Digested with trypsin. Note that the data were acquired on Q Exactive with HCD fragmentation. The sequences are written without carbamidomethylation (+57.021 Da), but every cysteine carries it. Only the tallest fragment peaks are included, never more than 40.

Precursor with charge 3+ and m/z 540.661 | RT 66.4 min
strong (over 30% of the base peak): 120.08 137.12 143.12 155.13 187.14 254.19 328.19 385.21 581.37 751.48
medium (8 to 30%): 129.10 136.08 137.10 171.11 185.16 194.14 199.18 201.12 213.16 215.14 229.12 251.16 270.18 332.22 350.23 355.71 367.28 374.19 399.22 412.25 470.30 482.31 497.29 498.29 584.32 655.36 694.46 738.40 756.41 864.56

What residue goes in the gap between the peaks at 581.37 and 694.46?
The observed gap, 113.09, agrees with the residue mass of leucine or isoleucine (L/I), 113.08.

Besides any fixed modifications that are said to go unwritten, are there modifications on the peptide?
Yes: a heavy SILAC label on K3 and a heavy SILAC label on K16.

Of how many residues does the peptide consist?
16 residues.

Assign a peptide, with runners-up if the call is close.
GGK(+8)VFSATLGLVDIVK(+8), 0.99

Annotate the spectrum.
120.08,immonium F
137.12,y1-18
143.12,internal LG-28
155.13,y1
171.11,internal LG
185.16,internal LV-28
187.14,internal TL-28
194.14,internal GK(+8)
201.12,internal DI-28
213.16,internal LV
215.14,internal TL
229.12,internal DI
251.16,b3
254.19,y2
270.18,internal GLV
328.19,b7^2
332.22,b4-18
350.23,b4
367.28,y3
385.21,internal GLVD
482.31,y4
497.29,b5
581.37,y5
584.32,b6
655.36,b7
694.46,y6
738.40,b8-18
751.48,y7
756.41,b8
864.56,y8

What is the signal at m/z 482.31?
m/z 482.31 is identified as y4, representing the last 4 residues (DIVK), charge 1+.

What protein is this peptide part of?
Poly [ADP-ribose] polymerase 1 (PARP1, P09874), residues 549 to 564.

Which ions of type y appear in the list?
y1, y2, y3, y4, y5, y6, y7 and y8.